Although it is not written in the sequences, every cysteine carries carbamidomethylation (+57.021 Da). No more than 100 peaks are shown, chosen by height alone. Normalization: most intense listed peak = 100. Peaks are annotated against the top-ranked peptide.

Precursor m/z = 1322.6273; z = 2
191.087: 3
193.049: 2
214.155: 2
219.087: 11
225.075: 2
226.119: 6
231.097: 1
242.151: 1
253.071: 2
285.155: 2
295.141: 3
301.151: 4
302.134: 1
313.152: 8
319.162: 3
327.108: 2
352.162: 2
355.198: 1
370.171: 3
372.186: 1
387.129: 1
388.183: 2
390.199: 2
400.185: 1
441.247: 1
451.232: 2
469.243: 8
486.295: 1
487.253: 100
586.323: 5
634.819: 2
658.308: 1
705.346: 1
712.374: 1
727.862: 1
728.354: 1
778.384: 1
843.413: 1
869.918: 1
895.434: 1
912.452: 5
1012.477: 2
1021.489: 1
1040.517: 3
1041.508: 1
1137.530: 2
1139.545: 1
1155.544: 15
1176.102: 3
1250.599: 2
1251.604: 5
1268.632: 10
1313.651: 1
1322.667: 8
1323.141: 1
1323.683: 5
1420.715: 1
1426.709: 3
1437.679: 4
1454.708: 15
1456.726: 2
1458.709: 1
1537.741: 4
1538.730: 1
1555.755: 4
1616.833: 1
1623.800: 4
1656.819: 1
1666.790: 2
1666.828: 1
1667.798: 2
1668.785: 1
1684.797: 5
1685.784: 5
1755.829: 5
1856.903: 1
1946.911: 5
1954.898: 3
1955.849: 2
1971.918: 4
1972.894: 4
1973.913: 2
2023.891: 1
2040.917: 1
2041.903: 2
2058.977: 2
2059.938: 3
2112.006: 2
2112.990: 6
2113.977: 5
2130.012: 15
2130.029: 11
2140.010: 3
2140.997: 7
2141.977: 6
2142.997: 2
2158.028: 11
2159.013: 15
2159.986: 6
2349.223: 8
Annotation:
319.162 y4
390.199 y5
487.253 y6
586.323 y7
242.151 b2
441.247 b4
712.374 b6
912.452 b8
1040.517 b9
1155.544 b10
1268.632 b11
1454.708 b12
727.862 b12(2+)
1555.755 b13
778.384 b13(2+)
1684.797 b14
1755.829 b15
1856.903 b16
1971.918 b17
2058.977 b18
2158.028 b19
301.151 y4-18
372.186 y5-18
469.243 y6-18
895.434 b8-17
1137.530 b10-18
1250.599 b11-18
1251.604 b11-17
1437.679 b12-17
1537.741 b13-18
1666.790 b14-18
869.918 b15-17(2+)
1954.898 b17-17
2040.917 b18-18
2140.010 b19-18
2140.997 b19-17
214.155 a2
1426.709 a12
2130.012 a19
226.119 PAG internal
231.097 TE internal
302.134 TEA internal
313.152 PAGS internal
355.198 SVPA internal
370.171 PAGSG internal
1667.798 b14-18 iso1
First choice: QIQADRAEQDLWTEATDSVPAGSGV (confidence 0.99)
Chemical formula: C111H174N32O43
Theoretical neutral mass: 2643.2413 Da
Precursor error: -0.5 ppm
Matched intensity: 64%
Backbone bonds with an ion: 17 of 24
Precursor neutral mass: 2643.240 Da
Order not fixed by the main ion series: Q1-I2, Q3-A4, D5-R6, A7-E8, G22-V25

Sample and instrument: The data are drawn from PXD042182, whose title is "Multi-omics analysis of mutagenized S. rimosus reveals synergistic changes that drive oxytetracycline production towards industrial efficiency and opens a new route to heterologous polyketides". Derived from Streptomyces rimosus subsp. rimosus. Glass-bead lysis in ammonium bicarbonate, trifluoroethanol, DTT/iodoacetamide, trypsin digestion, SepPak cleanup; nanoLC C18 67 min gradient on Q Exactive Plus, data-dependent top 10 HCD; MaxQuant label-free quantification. Cleaved with trypsin. Where isotope peaks gave a fragment's charge, it was converted to its singly charged m/z.